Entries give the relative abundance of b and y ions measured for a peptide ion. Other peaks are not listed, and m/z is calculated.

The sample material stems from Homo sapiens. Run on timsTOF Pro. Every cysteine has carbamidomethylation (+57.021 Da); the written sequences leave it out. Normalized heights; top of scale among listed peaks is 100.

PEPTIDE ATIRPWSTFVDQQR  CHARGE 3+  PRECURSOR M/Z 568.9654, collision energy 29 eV
1166.5590 <4> y9
1060.5575 <29> b9
913.4890 <20> b8
893.4476 <38> y7
817.4259 <39> y13++
812.4413 <41> b7
792.3999 <78> y6
766.9020 <76> y12++
725.4093 <30> b6
710.3600 <34> y11++
645.3315 <72> y5
546.2631 <100> y4
539.3300 <35> b5
442.2773 <33> b4
431.2361 <48> y3
286.1761 <35> b3

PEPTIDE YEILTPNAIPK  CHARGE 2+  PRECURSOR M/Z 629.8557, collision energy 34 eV
1095.6409 <11> y10
966.5983 <11> y9
902.4618 <29> b8
853.5142 <50> y8
740.4301 <24> y7
639.3824 <100> y6
620.3290 <44> b5
519.2813 <24> b4
428.2867 <28> y4
406.1973 <40> b3
357.2496 <28> y3
293.1132 <59> b2
244.1656 <41> y2

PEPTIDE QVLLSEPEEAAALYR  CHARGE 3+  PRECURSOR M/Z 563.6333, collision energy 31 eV
1019.5156 <14> y9
922.4629 <17> y8
896.4724 <24> b8
793.4203 <38> y7
767.4298 <36> b7
670.3770 <55> b6
664.3777 <100> y6
618.2988 <39> y11++
593.3406 <42> y5
522.3035 <31> y4
510.2614 <47> y9++
338.1823 <51> y2

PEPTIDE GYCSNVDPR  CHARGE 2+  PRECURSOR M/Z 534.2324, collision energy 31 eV
847.3727 <48> y7
687.3420 <54> y6
600.3100 <10> y5
486.2671 <21> y4
387.1987 <23> y3
272.1717 <100> y2

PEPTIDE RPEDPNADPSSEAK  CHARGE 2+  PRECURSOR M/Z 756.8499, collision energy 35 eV
1356.5914 <31> y13
1295.5498 <32> b12
1166.5072 <76> b11
1015.4691 <51> y10
895.3904 <56> b8
780.3635 <44> b7
709.3264 <57> b6
618.3093 <56> y6
498.2307 <100> b4

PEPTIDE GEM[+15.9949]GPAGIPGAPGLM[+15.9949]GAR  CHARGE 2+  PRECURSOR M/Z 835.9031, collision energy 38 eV
954.4349 <37> b11
883.3978 <15> b10
845.4298 <60> y9
826.3763 <21> b9
788.4083 <27> y8
717.3712 <100> y7
616.2396 <46> b7
488.1810 <71> b5
303.1775 <37> y3

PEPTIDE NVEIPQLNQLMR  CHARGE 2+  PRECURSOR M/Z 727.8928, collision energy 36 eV
1241.6671 <16> y10
1112.6245 <21> y9
999.5404 <100> y8
902.4877 <12> y7
774.4291 <18> y6
681.3566 <9> b6
661.3450 <14> y5
553.2980 <17> b5
547.3021 <15> y4
456.2453 <22> b4
343.1612 <24> b3
306.1594 <12> y2
214.1186 <22> b2

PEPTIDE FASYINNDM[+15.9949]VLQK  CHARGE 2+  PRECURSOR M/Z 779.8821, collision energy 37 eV
1171.5088 <6> b10
1090.5562 <27> y9
977.4720 <57> y8
863.4291 <44> y7
749.3862 <50> y6
634.3593 <100> y5
582.2922 <42> b5
487.3239 <45> y4
388.2554 <53> y3
306.1448 <51> b3